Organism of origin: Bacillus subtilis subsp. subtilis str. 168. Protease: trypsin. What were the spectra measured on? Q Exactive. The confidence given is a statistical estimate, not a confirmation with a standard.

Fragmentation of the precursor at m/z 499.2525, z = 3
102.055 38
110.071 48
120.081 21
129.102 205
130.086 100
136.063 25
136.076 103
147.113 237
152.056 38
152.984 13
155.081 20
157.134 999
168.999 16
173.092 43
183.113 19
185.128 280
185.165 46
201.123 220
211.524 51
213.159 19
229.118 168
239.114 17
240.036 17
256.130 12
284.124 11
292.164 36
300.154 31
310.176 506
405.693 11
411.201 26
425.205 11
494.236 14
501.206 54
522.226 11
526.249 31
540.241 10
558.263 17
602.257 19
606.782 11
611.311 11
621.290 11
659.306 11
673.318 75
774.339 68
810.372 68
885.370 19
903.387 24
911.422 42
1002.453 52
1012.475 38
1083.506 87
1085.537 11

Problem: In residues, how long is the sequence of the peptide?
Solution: Residues: 13.

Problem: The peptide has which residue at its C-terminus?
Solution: K, that is, lysine.

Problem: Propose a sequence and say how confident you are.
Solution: AIVEATTHFTDYK - confident

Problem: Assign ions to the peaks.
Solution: 157.134 -> a_2+, 310.176 -> y_2+, 185.128 -> b_2+, 147.113 -> y_1+, 201.123 -> internal VE-CO, 129.102 -> y_1-H2O+, 229.118 -> internal VE, 136.076 -> imm(Y), 130.086 -> y_1-NH3+, 1083.506 -> y_9+, 673.318 -> y_5+, 810.372 -> y_6+, 501.206 -> internal HFTD, 110.071 -> imm(H), 185.165 -> internal IV-CO, 173.092 -> internal AT, 911.422 -> y_7+, 102.055 -> imm(E), 1012.475 -> y_8+, 292.164 -> y_2-H2O+, 300.154 -> internal VEA, 526.249 -> y_4+, 411.201 -> internal ATTH, 120.081 -> imm(F), 155.081 -> internal AT-H2O, 213.159 -> internal IV, 239.114 -> internal TH, 606.782 -> y_10++, 425.205 -> y_3+, 405.693 -> y_6++

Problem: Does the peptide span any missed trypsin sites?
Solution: Missed sites: 0.

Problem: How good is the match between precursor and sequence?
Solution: Error in ppm: +0.1 (calculated m/z 499.2524).